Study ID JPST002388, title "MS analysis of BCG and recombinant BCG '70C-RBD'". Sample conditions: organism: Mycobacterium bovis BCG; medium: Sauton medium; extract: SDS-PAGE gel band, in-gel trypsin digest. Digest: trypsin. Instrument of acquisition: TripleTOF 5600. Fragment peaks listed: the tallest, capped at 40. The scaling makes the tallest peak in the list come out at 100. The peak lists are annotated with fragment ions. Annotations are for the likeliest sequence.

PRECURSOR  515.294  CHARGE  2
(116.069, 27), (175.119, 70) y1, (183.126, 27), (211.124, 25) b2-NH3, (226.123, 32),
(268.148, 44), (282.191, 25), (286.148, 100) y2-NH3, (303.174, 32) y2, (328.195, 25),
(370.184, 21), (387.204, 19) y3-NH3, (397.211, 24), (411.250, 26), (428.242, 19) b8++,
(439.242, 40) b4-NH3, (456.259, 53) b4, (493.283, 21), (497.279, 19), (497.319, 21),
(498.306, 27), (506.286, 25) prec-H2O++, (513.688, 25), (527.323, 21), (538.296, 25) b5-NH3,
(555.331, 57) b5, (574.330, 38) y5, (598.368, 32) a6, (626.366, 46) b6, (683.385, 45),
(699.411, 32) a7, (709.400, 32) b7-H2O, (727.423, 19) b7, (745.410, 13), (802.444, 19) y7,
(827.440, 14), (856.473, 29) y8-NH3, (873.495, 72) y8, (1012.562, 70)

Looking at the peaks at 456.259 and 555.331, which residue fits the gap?
Taking the difference yields 99.072, in agreement with valine (V), residue mass 99.068.

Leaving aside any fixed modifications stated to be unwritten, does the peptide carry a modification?
No, none to report.

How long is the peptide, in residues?
9 residues long.

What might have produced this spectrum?
RAVEVATQR (99%)